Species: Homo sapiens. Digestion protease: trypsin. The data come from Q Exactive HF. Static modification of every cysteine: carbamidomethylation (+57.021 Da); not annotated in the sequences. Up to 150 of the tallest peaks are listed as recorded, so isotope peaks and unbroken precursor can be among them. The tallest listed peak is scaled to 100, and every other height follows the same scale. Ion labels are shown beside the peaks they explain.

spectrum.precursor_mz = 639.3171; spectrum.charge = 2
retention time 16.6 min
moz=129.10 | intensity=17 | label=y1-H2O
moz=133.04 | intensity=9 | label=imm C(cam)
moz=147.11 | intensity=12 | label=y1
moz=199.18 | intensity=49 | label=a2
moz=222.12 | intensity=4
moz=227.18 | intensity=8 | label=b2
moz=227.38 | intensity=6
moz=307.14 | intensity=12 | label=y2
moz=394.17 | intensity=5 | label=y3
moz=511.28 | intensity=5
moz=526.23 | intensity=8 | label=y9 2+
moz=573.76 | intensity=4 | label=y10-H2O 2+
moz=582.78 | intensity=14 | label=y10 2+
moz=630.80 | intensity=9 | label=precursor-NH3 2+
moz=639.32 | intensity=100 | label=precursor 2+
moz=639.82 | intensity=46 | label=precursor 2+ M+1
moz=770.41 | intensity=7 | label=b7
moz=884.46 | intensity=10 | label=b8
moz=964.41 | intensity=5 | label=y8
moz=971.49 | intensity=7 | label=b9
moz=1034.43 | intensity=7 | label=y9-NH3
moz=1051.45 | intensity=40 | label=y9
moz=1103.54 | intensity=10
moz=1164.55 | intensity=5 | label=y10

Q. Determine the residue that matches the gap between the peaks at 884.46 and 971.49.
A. The match is serine (S): gap 87.03, residue mass 87.03.

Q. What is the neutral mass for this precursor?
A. The value is 1276.620 Da, the product of (m/z − 1.00728) and 2.

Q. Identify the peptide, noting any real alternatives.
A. IISNRGENSCK
Conf.: 99%

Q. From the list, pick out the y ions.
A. y1, y2, y3, y8, y9 and y10.